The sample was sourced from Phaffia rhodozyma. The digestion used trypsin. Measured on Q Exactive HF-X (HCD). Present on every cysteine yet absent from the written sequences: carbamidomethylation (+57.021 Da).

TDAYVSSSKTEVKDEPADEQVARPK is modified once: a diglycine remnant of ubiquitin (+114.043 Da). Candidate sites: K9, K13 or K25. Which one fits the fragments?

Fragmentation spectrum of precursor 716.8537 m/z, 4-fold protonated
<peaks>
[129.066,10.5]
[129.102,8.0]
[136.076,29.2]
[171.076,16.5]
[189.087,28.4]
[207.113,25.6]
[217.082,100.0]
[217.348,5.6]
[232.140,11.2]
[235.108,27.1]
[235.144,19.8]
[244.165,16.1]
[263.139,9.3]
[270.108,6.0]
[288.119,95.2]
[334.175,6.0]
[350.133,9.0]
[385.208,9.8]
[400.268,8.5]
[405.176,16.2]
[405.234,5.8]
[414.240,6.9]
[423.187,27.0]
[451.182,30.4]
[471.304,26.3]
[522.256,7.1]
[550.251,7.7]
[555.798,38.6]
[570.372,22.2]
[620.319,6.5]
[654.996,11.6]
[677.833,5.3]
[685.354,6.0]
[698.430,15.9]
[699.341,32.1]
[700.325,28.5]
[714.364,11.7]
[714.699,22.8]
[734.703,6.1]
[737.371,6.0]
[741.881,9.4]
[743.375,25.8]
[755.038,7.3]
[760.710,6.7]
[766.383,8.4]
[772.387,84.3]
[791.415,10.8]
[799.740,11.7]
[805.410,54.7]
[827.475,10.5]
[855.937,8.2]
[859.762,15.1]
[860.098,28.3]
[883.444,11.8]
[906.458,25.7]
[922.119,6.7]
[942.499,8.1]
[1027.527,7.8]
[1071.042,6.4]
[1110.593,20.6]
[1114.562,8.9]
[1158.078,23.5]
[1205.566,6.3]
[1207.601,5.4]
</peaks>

With the modification on K9 there is a fit to y13++ at 741.881, y14++ at 791.415 and y16++ at 906.458; with it on K13 there is not. Looking at y4+ at 471.304, y10++ at 555.798 and y16++ at 906.458, the match is with K9, not with K25. The modification is located at K9, i.e. TDAYVSSSK[GG]TEVKDEPADEQVARPK.

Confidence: 99%
Interpreted peaks: {"y1-H2O+": 129.10, "immonium Y": 136.08, "a2+": 189.09, "internal-AY-CO": 207.11, "b2+": 217.08, "internal-AY": 235.11, "internal-YV-CO": 235.14, "y2+": 244.17, "internal-YV": 263.14, "b3-H2O+": 270.11, "b3+": 288.12, "internal-AYV": 334.18, "internal-DAY": 350.13, "y3+": 400.27, "y7-H2O++": 405.23, "y7++": 414.24, "a4+": 423.19, "b4+": 451.18, "y4+": 471.30, "a5+": 522.26, "b5+": 550.25, "y10++": 555.80, "y5+": 570.37, "y11++": 620.32, "y12++": 677.83, "y17+++": 685.35, "y6+": 698.43, "y18+++": 714.36, "y18+++ 13C": 714.70, "y13++": 741.88, "y19+++": 743.38, "y20+++": 772.39, "y14++": 791.42, "y21+++": 805.41, "y7+": 827.48, "y15++": 855.94, "y22+++": 859.76, "y22+++ 13C": 860.10, "y23+++": 883.44, "y16++": 906.46, "y8+": 942.50, "y17++": 1027.53, "y18++": 1071.04, "y10+": 1110.59, "y19++": 1114.56, "y20++": 1158.08, "y21++": 1207.60}